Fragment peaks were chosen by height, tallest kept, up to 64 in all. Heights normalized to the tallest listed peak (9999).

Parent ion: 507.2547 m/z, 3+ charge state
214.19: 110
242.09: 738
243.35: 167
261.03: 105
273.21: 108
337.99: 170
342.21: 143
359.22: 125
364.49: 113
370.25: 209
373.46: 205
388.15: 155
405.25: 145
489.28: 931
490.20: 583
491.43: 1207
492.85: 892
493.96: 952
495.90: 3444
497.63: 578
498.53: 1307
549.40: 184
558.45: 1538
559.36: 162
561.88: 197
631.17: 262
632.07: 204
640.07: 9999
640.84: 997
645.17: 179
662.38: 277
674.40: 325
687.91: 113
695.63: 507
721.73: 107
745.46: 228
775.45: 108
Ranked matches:
- ELPGTYNADRIDR: 90%
Modified residues: none
Formula: C64H102N20O23
Theoretical neutral mass: 1518.7427 Da
Precursor error: -0.3 ppm
Intensity explained: 7%
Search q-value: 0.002
Precursor neutral mass: 1518.742 Da
Residues whose order the peaks leave open: E1-T5, Y6-N7, D9-R13
Peak identities:
- y(6)²⁺, 373.46
- b(5), 498.53
- y(5), 674.40
- y(6), 745.46

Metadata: The sample analysed here came from Arabidopsis thaliana. Cleavage enzyme: trypsin. Measured on LTQ Orbitrap Velos. Fragment m/z values are accurate only to about 0.5.